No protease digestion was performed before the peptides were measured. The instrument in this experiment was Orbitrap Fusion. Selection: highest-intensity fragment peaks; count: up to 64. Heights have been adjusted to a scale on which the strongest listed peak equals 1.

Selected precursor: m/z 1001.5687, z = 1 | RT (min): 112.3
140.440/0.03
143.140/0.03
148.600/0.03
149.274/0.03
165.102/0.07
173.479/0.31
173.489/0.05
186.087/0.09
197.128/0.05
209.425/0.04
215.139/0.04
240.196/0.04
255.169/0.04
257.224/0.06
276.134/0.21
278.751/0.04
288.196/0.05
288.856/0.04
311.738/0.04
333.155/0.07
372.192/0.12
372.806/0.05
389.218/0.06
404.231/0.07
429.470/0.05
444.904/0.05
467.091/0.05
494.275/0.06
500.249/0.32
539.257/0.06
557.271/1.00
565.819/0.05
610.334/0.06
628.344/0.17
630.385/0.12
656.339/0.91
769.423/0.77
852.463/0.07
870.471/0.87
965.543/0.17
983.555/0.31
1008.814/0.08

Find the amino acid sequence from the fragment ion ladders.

Since the precursor at m/z 1001.5687 has charge 1+, its neutral mass is 1000.561 Da.

b series, read from the N-terminus, starting from a proton (1.007):
b? 372.192: +371.185 = a stretch that the mass alone does not identify
b? 500.249: +128.057 = Q
b? 557.271: +57.022 = G
b? 656.339: +99.068 = V
b? 769.423: +113.084 = L/I
b? 870.471: +101.048 = T
Step from the final b ion to the whole peptide (MH+ - H2O): 113.09 = L/I

These singly charged ions give only part of the sequence: <gap 371.185>QGVLTL. Leu and Ile weigh the same, so both are written L.

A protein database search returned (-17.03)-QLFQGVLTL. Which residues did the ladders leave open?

371.185 Da is (-17.03)-QLF, whose residues add up to 371.185.
Total: 1000.559 Da calculated, 1000.561 Da from the precursor.

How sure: high, 99%
Fragment assignments:
int(QG) 186.087
a2 197.128
y2-H2O 215.139
int(FQ) 276.134
int(FQG) 333.155
b3 372.192
int(LFQ) 389.218
b4 500.249
b5-H2O 539.257
b5 557.271
a6 628.344
y6 630.385
b6 656.339
b7 769.423
b8-H2O 852.463
b8 870.471
precursor-H2O 983.555